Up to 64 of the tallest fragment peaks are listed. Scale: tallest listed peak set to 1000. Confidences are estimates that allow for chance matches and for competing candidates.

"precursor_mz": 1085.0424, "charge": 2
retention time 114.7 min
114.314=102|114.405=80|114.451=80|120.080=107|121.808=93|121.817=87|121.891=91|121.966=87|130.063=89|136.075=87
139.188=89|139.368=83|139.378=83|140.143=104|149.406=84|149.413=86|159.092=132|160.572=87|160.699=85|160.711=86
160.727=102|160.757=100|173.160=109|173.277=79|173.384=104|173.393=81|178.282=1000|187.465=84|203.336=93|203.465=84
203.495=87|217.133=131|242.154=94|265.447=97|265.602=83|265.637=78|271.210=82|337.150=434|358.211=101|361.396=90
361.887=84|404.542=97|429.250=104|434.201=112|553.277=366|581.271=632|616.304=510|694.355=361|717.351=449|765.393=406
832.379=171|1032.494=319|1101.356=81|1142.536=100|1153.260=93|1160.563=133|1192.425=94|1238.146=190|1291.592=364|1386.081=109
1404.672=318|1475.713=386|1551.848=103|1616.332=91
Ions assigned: 616.304 is y5, 717.351 is y6 +T, 832.379 is y7 +D, 1032.494 is y9 +SL, 1160.563 is y10 +Q, 1291.592 is y11 +M, 1404.672 is y12 +L, 1475.713 is y13 +A, 337.150 is b3 +(pyro)-QPQ, 434.201 is b4 +P, 581.271 is b5 +F, 694.355 is b6 +L, 765.393 is b7 +A, 1142.536 is y10-18, 553.277 is a5, 358.211 is int. PFL, 429.250 is int. PFLA, 120.080 is imm. F
First choice: (pyro)-QPQPFLALMQSLDTPETNR (probable, 90%)
PTMs: cyclisation to pyroglutamate on the N-terminus
Formula: C95H149N25O31S
Theoretical neutral mass: 2168.0572 Da
Explained intensity: 51%
Bond coverage: 11 of 18
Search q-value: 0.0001
From protein: Cullin-7 (CUL7, Q14999)
Protein's organism: Homo sapiens
Residues whose order the peaks leave open: Q1-Q3, S11-L12, P15-R19

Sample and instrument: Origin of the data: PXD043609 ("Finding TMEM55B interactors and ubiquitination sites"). The sample comes from Homo sapiens. Sample details: strain: U2OS; material: cells; genotype: overexpression of TMEM55B-GFP; extract: GFP immunoprecipitation, gel bands. The sample was digested using trypsin. The mass spectrometer used was Orbitrap Fusion Lumos, with HCD as the fragmentation method.